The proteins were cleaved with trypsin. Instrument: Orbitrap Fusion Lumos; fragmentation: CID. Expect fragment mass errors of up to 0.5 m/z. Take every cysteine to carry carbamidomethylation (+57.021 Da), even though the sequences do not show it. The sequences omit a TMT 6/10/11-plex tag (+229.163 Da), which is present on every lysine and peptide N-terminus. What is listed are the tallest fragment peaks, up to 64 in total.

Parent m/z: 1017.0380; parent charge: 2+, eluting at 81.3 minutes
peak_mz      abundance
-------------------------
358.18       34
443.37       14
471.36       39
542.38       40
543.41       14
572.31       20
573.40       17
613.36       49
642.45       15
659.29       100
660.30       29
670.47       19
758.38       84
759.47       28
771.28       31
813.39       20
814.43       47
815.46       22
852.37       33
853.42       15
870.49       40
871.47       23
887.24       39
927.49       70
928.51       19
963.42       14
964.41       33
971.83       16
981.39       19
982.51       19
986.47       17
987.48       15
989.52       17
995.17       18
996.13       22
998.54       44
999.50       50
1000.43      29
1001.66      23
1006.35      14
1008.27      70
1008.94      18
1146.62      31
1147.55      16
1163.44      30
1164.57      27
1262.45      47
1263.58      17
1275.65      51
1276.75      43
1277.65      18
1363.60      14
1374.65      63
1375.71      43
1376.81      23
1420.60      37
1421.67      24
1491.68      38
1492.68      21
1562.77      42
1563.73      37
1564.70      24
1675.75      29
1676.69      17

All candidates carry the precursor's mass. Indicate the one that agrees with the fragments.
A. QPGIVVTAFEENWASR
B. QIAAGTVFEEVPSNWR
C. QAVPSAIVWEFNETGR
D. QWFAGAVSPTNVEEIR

Select B (QIAAGTVFEEVPSNWR). A count of matched b and y ions gives 3 for A, 20 for B, 4 for C and 5 for D.

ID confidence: secure, 99%
Peak annotations: b1 (358.18); a2 (443.37); b2 (471.36); b3 (542.38); b3 13C (543.41); b4 (613.36); a5 (642.45); y5 (659.29); y5 13C (660.30); b5 (670.47); y6 (758.38); y6 13C (759.47); b6 (771.28); b7 (870.49); b7 13C (871.47); y7 (887.24); a8 (989.52); b8-H2O (999.50); b8-H2O 13C (1000.43); parent-H2O++ (1008.27); parent-NH3++ (1008.94); b9 (1146.62); b9 13C (1147.55); y9 (1163.44); y9 13C (1164.57); y10 (1262.45); y10 13C (1263.58); b10 (1275.65); b10 13C (1276.75); y11 (1363.60); b11 (1374.65); b11 13C (1375.71); y12 (1420.60); y12 13C (1421.67); y13 (1491.68); y13 13C (1492.68); y14 (1562.77); y14 13C (1563.73); y15 (1675.75); y15 13C (1676.69)